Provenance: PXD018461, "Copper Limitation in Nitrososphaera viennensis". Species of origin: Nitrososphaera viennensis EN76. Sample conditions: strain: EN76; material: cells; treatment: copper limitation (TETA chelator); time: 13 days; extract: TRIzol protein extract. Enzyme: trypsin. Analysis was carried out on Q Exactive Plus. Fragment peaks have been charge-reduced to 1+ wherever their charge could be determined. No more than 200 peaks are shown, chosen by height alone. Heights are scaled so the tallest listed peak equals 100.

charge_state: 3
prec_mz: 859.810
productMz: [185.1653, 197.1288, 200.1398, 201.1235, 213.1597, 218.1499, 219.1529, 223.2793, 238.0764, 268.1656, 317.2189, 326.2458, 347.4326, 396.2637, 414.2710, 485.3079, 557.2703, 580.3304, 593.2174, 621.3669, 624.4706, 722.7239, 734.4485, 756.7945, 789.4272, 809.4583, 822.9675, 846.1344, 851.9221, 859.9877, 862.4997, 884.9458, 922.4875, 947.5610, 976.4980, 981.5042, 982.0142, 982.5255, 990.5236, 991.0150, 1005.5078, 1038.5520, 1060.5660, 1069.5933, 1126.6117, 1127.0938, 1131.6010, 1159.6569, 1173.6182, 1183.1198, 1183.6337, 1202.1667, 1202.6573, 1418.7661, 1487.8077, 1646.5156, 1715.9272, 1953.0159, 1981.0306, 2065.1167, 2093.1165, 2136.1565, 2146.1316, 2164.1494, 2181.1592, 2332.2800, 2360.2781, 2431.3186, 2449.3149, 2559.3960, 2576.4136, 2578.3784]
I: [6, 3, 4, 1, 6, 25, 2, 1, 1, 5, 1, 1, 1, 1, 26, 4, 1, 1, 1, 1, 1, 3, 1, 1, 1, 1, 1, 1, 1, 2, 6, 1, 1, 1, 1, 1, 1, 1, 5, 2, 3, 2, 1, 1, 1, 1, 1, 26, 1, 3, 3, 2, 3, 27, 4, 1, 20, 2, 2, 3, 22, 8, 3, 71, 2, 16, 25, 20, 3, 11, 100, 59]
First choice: VILASHLGRPDGRDIDYTLAPVAK (90%)
Mods: none; Formula: C115H189N33O34; Calculated mass: 2576.4075 Da; Share of listed intensity explained: 62%; Bonds covered: 14 of 23; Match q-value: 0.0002; Organism: Nitrososphaera viennensis; Neutral mass: 2576.408 Da; Residues whose order the peaks leave open: V1-I2, S5-H6, G8-D11, G12-D14, I15-D16, Y17-T18
Fragment annotation: 2164.1494 is b20 | 1418.7661 is y13 | 1159.6569 is b11 | 414.2710 is y4 | 218.1499 is y2 | 2360.2781 is b22 | 2093.1165 is b19 | 1715.9272 is b16 | 2431.3186 is b23 | 2332.2800 is a22 | 2136.1565 is a20 | 862.4997 is y8 | 213.1597 is b2 | 185.1653 is a2 | 268.1656 is internal APV | 990.5236 is b18^2 | 200.1398 is y2-H2O | 485.3079 is y5 | 1487.8077 is b14 | 2146.1316 is b20-H2O | 197.1288 is internal PV | 2065.1167 is a19 | 219.1529 is y2 iso1 | 2181.1592 is y20 | 1038.5520 is b19-NH3^2 | 982.0142 is b18-H2O^2 iso1 | 981.5042 is b18-H2O^2 | 326.2458 is b3 | 201.1235 is y2-NH3 | 734.4485 is b7 | 317.2189 is y3 | 396.2637 is y4-H2O | 922.4875 is y17^2 | 621.3669 is b6 | 580.3304 is b11^2